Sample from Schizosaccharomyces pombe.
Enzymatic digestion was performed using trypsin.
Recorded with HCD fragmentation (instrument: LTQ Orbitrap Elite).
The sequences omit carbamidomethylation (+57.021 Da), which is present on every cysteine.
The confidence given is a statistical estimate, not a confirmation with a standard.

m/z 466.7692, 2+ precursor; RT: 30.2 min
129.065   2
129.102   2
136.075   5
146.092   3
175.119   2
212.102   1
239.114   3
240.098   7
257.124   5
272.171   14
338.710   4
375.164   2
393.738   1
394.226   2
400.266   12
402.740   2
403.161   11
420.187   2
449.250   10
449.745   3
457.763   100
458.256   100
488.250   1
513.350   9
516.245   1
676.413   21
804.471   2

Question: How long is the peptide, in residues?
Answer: The peptide is 7 residues long.

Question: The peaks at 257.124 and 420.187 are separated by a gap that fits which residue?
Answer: The spacing comes out at 163.063. That corresponds to tyrosine (Y), residue mass 163.063.

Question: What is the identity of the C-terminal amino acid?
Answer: Arginine, written R.

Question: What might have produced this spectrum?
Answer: QQYLKPR - confident

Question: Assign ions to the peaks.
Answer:
m/z 175.12: y1
m/z 272.17: y2
m/z 400.27: y3
m/z 513.35: y4
m/z 676.41: y5
m/z 338.71: y5++
m/z 804.47: y6
m/z 402.74: y6++
m/z 257.12: b2
m/z 420.19: b3
m/z 394.23: y6-NH3++
m/z 239.11: b2-H2O
m/z 240.10: b2-NH3
m/z 403.16: b3-NH3
m/z 516.25: b4-NH3
m/z 457.76: p-H2O++
m/z 458.26: p-NH3++
m/z 136.08: immonium Y

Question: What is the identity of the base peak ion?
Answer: It is p-NH3++ at m/z 458.256: the whole peptide after loss of ammonia.

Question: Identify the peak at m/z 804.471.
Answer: The peak at m/z 804.471 is the ion y6, which here means the last 6 residues (QYLKPR), charge 1+.

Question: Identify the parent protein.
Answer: Pre-mRNA-splicing factor ATP-dependent RNA helicase-like protein cdc28 (cdc28, Q10752), residues 241 to 247.

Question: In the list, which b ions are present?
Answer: b2 and b3.